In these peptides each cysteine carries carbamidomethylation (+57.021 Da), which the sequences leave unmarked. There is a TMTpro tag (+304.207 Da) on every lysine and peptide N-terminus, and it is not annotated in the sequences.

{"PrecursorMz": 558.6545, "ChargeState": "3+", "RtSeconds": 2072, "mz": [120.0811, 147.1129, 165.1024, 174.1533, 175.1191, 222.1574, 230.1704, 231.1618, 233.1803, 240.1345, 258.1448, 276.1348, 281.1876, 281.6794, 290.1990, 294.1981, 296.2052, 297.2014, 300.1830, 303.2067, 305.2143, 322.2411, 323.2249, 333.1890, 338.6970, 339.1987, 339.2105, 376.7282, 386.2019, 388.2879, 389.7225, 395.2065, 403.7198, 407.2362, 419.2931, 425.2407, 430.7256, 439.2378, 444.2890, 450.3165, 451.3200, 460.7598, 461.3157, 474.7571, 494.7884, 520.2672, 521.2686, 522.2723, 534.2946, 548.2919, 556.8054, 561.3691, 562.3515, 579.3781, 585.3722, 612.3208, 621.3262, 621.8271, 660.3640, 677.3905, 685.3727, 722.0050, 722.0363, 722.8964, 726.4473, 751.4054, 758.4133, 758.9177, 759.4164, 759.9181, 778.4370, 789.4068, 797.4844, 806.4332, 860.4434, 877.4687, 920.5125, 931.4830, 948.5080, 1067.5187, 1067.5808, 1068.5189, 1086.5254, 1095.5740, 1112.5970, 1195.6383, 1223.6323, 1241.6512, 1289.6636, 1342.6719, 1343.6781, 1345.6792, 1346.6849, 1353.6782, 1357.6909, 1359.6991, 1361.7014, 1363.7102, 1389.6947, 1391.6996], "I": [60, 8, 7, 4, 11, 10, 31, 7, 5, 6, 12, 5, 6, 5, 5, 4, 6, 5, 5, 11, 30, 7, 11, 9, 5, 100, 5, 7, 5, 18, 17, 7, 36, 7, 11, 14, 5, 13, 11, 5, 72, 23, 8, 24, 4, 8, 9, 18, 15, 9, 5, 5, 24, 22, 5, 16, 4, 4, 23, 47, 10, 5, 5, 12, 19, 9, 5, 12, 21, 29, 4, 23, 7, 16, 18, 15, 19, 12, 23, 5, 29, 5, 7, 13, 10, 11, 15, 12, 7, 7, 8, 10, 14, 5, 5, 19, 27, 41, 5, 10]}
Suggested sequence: RTDEAAFQK, very strong
Modified residues: only the fixed ones | Intensity explained: 53% | Bond coverage: 8 of 8 | Species: Mus musculus
Annotated peaks: 120.0811: imm F, 231.1618: b1 2+, 276.1348: int(FQ), 281.6794: y2-NH3 2+, 305.2143: tag ion, 339.1987: b3 2+, 395.2065: b4-NH3 2+, 403.7198: b4 2+, 430.7256: b5-NH3 2+, 439.2378: b5 2+, 451.3200: y1, 461.3157: b1, 474.7571: b6 2+, 548.2919: b7 2+, 561.3691: y2-H2O, 562.3515: y2-NH3, 579.3781: y2, 612.3208: b8 2+, 660.3640: b3-NH3, 677.3905: b3, 726.4473: y3, 778.4370: a4, 789.4068: b4-NH3, 797.4844: y4, 806.4332: b4, 860.4434: b5-NH3, 877.4687: b5, 920.5125: a6, 931.4830: b6-NH3, 948.5080: b6, 1067.5808: a7, 1095.5740: b7, 1112.5970: y7, 1195.6383: y8-H2O, 1223.6323: b8

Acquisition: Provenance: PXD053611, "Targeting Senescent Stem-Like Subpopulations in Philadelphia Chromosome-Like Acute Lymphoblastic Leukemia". Source species: Mus musculus. Recorded for this sample: run type: fraction series; material: leukemia cells from xenograft; health: CRLF2-rearranged Ph-like B-cell acute lymphoblastic leukemia; treatment: ruxolitinib in vivo; extract: TiO2 phosphopeptide enrichment; mixed channels: ruxolitinib 0, 3, 7, 28, 56 days in two xenograft models; fraction: 10. Peptides were generated by digestion with trypsin. Mass spectrometer: Q Exactive HF. Fragmentation method: HCD.